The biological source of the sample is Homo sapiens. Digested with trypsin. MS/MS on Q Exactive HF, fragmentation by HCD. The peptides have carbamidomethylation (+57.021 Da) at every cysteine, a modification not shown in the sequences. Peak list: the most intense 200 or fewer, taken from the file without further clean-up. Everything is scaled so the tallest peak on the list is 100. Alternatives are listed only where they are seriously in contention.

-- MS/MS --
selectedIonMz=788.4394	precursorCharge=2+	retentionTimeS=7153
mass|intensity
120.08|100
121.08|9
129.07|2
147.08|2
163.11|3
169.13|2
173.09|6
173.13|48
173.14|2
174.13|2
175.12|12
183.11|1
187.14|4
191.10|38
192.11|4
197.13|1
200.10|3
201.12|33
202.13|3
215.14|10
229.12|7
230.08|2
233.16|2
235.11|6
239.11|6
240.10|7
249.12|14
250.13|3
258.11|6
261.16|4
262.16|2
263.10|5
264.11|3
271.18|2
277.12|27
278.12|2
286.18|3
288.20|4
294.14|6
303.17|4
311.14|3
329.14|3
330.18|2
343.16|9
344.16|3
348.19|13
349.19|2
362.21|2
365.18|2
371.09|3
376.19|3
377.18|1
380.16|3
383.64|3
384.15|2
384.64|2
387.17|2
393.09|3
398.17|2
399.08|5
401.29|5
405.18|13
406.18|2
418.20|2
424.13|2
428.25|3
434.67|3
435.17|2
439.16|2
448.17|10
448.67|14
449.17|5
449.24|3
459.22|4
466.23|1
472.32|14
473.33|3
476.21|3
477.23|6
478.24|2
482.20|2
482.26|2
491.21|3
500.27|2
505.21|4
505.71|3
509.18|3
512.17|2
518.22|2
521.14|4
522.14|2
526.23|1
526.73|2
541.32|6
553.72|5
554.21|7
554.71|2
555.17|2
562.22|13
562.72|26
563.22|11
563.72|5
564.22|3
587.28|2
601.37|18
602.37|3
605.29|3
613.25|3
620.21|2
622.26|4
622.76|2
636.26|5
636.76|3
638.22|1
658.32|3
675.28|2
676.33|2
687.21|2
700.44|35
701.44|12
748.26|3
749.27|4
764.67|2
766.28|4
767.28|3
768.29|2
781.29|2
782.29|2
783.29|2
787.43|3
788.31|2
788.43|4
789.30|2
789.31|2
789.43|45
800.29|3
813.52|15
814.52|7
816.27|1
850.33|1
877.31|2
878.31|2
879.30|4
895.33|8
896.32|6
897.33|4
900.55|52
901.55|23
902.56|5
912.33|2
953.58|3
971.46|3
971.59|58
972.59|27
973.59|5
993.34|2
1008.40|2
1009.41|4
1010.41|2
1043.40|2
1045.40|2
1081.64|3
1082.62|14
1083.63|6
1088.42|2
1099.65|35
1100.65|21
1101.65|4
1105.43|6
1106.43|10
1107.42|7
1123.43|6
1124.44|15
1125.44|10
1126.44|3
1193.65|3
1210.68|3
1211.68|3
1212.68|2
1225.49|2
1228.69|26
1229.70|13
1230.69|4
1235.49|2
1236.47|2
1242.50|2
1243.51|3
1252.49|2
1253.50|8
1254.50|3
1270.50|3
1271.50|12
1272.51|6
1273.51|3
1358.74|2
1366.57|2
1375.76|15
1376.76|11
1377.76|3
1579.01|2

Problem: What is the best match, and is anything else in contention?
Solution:
1. SIFEQASIVEALLR (very high, 99%)

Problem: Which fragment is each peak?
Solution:
- immonium F, 120.08
- immonium F isotope, 121.08
- a2, 173.13
- a2 isotope, 174.13
- y1, 175.12
- b2-H2O, 183.11
- internal QA, 200.10
- b2, 201.12
- b2 isotope, 202.13
- internal VE, 229.12
- internal IF-CO, 233.16
- internal EQ-H2O, 240.10
- internal FE-CO, 249.12
- internal FE-CO isotope, 250.13
- internal EQ, 258.11
- internal IF, 261.16
- internal IF isotope, 262.16
- y2-NH3, 271.18
- internal FE, 277.12
- internal FE isotope, 278.12
- y2, 288.20
- internal EQA-H2O, 311.14
- internal EQA, 329.14
- b3-H2O, 330.18
- b3, 348.19
- b3 isotope, 349.19
- internal FEQ-H2O, 387.17
- y3, 401.29
- internal FEQ, 405.18
- internal FEQ isotope, 406.18
- a4, 449.24
- b4-H2O, 459.22
- y4, 472.32
- y4 isotope, 473.33
- internal FEQA, 476.21
- b4, 477.23
- b4 isotope, 478.24
- y10-H2O 2+, 541.32
- b5-H2O, 587.28
- y5, 601.37
- y5 isotope, 602.37
- b5, 605.29
- b6-H2O, 658.32
- b6, 676.33
- y6, 700.44
- y6 isotope, 701.44
- y7, 813.52
- y7 isotope, 814.52
- y8, 900.55
- y8 isotope, 901.55
- y8 2nd isotope, 902.56
- y9-H2O, 953.58
- y9, 971.59
- y9 isotope, 972.59
- y9 2nd isotope, 973.59
- y10-H2O, 1081.64
- y10-NH3, 1082.62
- y10-NH3 isotope, 1083.63
- y10, 1099.65
- y10 isotope, 1100.65
- y10 2nd isotope, 1101.65
- y11-H2O, 1210.68
- y11-H2O isotope, 1211.68
- y11-H2O 2nd isotope, 1212.68
- y11, 1228.69
- y11 isotope, 1229.70
- y11 2nd isotope, 1230.69
- y12-NH3, 1358.74
- y12, 1375.76
- y12 isotope, 1376.76
- y12 2nd isotope, 1377.76

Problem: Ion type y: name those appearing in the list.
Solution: y1, y2, y3, y4, y5, y6, y7, y8, y9, y10, y11 and y12.

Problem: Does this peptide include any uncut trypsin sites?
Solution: No.

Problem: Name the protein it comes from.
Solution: Mesoderm-specific transcript homolog protein (MEST, Q5EB52), residues 119 to 132.

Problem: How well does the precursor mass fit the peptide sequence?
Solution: From the calculated m/z, 788.4407, an error of -1.6 ppm follows.